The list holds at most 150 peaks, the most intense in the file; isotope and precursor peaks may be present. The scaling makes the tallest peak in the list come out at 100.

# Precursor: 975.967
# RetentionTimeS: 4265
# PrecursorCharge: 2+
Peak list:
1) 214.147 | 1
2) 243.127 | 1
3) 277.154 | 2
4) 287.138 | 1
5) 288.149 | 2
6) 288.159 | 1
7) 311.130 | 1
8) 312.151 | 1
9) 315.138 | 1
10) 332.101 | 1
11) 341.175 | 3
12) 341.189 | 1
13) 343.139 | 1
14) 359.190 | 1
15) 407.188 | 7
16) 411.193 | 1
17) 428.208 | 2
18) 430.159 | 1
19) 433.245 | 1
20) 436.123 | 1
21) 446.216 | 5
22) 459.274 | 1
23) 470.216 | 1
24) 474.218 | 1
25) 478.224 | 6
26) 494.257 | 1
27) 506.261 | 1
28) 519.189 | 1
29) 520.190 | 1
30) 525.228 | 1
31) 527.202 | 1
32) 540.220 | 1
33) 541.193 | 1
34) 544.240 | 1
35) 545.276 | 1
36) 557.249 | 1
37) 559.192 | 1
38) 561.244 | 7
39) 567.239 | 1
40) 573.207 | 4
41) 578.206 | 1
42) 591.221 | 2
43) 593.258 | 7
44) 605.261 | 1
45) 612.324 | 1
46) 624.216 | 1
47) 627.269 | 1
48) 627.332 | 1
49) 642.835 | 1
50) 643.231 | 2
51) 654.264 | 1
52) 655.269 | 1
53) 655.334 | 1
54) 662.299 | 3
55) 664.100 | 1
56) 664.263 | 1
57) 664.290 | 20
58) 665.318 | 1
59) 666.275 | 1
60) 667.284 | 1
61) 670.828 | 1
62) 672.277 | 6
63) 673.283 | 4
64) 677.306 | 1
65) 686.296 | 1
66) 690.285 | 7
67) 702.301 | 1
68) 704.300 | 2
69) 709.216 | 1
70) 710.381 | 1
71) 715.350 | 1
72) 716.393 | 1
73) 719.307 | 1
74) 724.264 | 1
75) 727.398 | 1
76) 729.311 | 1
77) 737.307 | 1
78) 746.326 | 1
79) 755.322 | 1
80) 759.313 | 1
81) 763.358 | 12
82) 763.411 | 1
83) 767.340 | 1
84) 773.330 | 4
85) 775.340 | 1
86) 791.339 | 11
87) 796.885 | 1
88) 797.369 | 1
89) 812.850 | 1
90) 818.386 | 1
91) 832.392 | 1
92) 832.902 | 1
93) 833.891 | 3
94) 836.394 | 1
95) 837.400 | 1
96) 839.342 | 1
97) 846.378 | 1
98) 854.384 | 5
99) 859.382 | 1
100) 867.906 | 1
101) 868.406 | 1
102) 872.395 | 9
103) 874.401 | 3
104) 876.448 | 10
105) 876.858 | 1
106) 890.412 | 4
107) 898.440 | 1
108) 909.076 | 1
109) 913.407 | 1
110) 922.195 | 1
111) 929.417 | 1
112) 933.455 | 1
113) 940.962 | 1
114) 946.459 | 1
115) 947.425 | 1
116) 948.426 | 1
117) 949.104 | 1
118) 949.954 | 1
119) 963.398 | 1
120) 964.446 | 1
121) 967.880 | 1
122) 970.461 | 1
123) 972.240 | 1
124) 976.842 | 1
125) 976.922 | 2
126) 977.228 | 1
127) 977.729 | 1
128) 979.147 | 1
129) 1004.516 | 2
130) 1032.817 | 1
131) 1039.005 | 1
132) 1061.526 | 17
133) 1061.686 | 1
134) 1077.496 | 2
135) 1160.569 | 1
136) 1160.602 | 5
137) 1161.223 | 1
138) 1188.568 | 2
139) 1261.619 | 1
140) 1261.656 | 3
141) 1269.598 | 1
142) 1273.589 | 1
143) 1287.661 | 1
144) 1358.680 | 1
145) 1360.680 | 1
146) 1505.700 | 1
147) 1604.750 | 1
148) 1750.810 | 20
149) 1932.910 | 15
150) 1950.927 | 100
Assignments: 288.159 is b3+, 341.175 is b4-H2O+, 359.190 is b4+, 407.188 is y3+, 428.208 is b5-H2O+, 446.216 is b5+, 478.224 is y4+, 561.244 is b6+, 593.258 is y5+, 662.299 is a7+, 664.290 is y6+, 672.277 is b7-H2O+, 673.283 is b7-H2O+ 13C, 690.285 is b7+, 746.326 is y7-NH3+, 763.358 is y7+, 773.330 is b8-H2O+, 791.339 is b8+, 796.885 is y15++, 832.392 is y16++, 872.395 is b9-H2O+, 876.448 is y8+, 890.412 is b9+, 929.417 is b10-H2O+, 947.425 is b10+, 1004.516 is y9+, 1061.526 is y10+, 1160.569 is a12+, 1160.602 is y11+, 1188.568 is b12+, 1261.656 is y12+, 1287.661 is b13+, 1358.680 is b14+, 1505.700 is y14+, 1750.810 is y17+, 1950.927 is precursor+
Possible peptides:
#1 SISASDETVGQLVADAMEK: very strong
Modifications: none | Formula: C80H135N21O33S | Monoisotopic mass: 1949.9252 Da | Bond coverage: 15 of 18 | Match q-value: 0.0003 | Precursor neutral mass: 1949.919 Da

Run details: Digestion of the proteins employed trypsin.